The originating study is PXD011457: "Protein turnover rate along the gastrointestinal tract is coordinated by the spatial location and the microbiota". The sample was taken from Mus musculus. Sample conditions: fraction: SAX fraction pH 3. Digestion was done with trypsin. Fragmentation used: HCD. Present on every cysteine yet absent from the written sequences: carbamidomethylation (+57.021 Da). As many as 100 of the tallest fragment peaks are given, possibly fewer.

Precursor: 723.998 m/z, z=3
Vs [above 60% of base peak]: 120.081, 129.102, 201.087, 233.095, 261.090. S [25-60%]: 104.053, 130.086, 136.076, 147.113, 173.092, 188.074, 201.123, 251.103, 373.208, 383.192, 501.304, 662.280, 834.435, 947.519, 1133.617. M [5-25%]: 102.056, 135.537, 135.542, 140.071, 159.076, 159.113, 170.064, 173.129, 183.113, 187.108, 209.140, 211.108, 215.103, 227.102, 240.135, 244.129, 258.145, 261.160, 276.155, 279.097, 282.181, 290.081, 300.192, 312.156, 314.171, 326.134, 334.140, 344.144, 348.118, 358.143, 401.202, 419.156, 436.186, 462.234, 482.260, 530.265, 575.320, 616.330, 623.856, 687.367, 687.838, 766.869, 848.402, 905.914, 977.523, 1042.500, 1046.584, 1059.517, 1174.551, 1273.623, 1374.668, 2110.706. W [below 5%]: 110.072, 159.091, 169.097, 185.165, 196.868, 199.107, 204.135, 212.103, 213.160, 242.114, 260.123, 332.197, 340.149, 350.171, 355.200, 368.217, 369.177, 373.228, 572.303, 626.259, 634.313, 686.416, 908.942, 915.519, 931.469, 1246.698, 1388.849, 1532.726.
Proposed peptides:
  MEVDYSATVDQRLPECEK, almost certain, 99%
Molecular formula: C90H144N24O34S2
Explained intensity: 42%
Bond coverage: 13 of 17
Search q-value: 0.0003
Protein match: 26S proteasome non-ATPase regulatory subunit 12 (Psmd12, Q9D8W5)
Species: Mus musculus
Neutral mass: 2168.972 Da
Peak labels: 233.095 -> a(2), 261.090 -> b(2), 129.102 -> y(1)-18, 104.053 -> imm(M), 136.076 -> imm(Y), 147.113 -> y(1), 130.086 -> y(1)-17, 662.280 -> y(5), 530.265 -> y(8)^2, 436.186 -> y(3), 258.145 -> y(2)-18, 276.155 -> y(2), 1174.551 -> y(9), 687.838 -> y(11)^2, 766.869 -> y(13)^2, 102.056 -> imm(E), 1059.517 -> y(8), 1273.623 -> y(10), 848.402 -> y(14)^2, 905.914 -> y(15)^2, 1374.668 -> y(11), 326.134 -> internal EVD-18, 1042.500 -> y(8)-17, 419.156 -> y(3)-17, 344.144 -> internal EVD, 1532.726 -> y(13), 242.114 -> internal SAT-18, 260.123 -> internal SAT, 931.469 -> y(7)
Likely also present: AELSVIFADKPEK, charge 2, m/z 723.90; its peaks: 201.087 -> b(2), 314.171 -> b(3), 373.208 -> y(3), 401.202 -> b(4), 501.304 -> y(4), 616.330 -> y(5), 687.367 -> y(6), 834.435 -> y(7), 947.519 -> y(8), 1046.584 -> y(9), 1133.617 -> y(10), 1246.698 -> y(11)